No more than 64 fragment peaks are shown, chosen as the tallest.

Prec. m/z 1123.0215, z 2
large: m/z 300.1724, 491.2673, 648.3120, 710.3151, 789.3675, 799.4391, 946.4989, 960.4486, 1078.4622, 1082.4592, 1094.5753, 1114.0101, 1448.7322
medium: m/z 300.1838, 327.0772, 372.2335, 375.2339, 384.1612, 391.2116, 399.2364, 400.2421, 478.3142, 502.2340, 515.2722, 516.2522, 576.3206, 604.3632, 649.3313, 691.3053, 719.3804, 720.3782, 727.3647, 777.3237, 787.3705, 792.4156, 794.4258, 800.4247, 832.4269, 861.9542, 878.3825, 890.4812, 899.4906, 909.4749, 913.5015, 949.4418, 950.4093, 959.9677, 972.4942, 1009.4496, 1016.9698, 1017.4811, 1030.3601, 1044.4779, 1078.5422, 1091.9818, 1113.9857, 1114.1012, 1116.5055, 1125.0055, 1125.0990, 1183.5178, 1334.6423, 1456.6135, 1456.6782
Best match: LWVDTC(+71.04)SEM(+15.99)FGGLDIC(+71.04)AVK
Confidence: strong, 90%
Mods: propionamide on C6, oxidation on M9 and propionamide on C16
Molecular formula: C98H153N23O31S3
Calculated monoisotopic mass: 2244.0265 Da
Error: +0.9 ppm
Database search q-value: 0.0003
Residues the ladder does not order: L1-W2, D4-C6, S7-F10, G11-L13, C16-K19
Assigned peaks: 491.2673 [y4], 604.3632 [y5], 719.3804 [y6], 946.4989 [y9], 1456.6782 [y13], 300.1724 [b2], 399.2364 [b3], 789.3675 [b6], 1114.0101 [precursor-H2O^2+]

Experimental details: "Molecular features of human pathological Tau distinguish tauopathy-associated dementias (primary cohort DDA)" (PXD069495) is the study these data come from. Taxonomy: Homo sapiens. Pathological Tau was isolated from post-mortem brains of people with different tauopathies (Alzheimer disease, familial AD, chronic traumatic encephalopathy, corticobasal degeneration, Pick's disease, progressive supranuclear palsy, dementia with Lewy bodies) and healthy controls to map disease-specific post-translational modifications. This subset holds data-dependent acquisition runs of sarkosyl-insoluble Tau fractions from Alzheimer disease and chronic traumatic encephalopathy cases. Conditions of this sample: material: cerebral cortex; clinical group: chronic traumatic encephalopathy; extract: sarkosyl-insoluble fraction. The proteins underwent trypsin digestion. Spectra were acquired on timsTOF Pro.